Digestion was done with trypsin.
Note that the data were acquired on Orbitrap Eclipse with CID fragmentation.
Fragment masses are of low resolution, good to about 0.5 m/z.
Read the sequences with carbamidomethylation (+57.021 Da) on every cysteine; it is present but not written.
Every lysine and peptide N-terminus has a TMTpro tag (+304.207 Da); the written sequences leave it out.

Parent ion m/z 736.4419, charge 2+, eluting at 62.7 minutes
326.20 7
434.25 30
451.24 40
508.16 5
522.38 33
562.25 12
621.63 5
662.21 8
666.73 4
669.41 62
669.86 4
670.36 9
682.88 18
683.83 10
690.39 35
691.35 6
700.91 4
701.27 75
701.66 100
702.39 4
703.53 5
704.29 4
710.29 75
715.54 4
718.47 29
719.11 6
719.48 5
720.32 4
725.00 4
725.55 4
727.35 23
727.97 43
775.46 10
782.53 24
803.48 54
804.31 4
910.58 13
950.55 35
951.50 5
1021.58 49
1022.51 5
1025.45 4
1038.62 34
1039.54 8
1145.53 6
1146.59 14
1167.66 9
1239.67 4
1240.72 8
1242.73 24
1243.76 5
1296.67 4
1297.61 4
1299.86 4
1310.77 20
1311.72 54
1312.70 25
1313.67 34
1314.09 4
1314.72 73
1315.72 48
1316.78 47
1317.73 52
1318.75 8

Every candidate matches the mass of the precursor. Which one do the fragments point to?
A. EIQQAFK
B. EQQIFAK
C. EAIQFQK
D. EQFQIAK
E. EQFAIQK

Answer: B
Number of matched b and y ions: 6 for A, 12 for B, 4 for C, 8 for D and 6 for E.

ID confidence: 99%
Matched peaks: 434.25 b1; 451.24 y1; 522.38 y2; 562.25 b2; 669.41 y3; 690.39 b3; 691.35 b3 M+1; 727.35 precursor-H2O^2; 775.46 a4; 782.53 y4; 803.48 b4; 804.31 b4 M+1; 910.58 y5; 950.55 b5; 951.50 b5 M+1; 1021.58 b6; 1022.51 b6 M+1; 1038.62 y6; 1039.54 y6 M+1